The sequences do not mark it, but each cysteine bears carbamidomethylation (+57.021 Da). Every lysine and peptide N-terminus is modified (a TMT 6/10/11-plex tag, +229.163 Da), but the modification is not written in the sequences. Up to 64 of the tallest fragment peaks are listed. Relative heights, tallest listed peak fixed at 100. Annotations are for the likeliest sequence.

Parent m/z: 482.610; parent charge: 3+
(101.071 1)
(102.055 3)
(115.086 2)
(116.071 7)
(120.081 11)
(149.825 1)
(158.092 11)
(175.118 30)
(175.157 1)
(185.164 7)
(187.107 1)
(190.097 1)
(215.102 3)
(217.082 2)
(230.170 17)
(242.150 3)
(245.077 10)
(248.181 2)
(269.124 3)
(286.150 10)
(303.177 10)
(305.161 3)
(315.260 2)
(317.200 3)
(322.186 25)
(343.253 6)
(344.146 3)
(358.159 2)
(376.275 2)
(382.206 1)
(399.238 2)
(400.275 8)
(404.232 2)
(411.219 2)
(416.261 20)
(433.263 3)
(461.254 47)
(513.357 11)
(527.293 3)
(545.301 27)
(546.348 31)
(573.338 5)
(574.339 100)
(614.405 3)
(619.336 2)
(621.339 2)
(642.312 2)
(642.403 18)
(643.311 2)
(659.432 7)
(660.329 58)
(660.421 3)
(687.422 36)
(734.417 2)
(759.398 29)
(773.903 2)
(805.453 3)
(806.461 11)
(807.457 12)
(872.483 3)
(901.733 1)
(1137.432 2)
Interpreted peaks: y1 175.118; y2 303.177; y3 416.261; y4 545.301; y5 660.329; y6 759.398; y7 872.483; b1 317.200; b2 404.232; b3 461.254; b4 574.339; b5 687.422; y1-NH3 158.092; y2-NH3 286.150; y3-NH3 399.238; y4-H2O 527.293; a3 433.263; a5 659.432; internal VD-CO 187.107; internal VD 215.102; internal DE-CO 217.082; internal LQ 242.150; internal DE 245.077; internal VDE 344.146; internal DEL 358.159; imm. Q 101.071; imm. E 102.055; whole tag 230.170
Candidates, best first:
  SSGLLVDELQR | 99%
PTMs: only the fixed ones
Calculated monoisotopic mass: 1444.8088 Da
Matched intensity: 69%
Cleavages seen: 10 of 10
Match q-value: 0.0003
Neutral mass: 1444.808 Da

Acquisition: The specimen is from Qipengyuania flava. Conditions of this sample: strain: 21-3; genome: CP032228; material: cells; genotype: wild type; medium: 2216E marine broth in artificial seawater. The peptides come from proteins digested with trypsin. Acquired on Q Exactive Plus with HCD.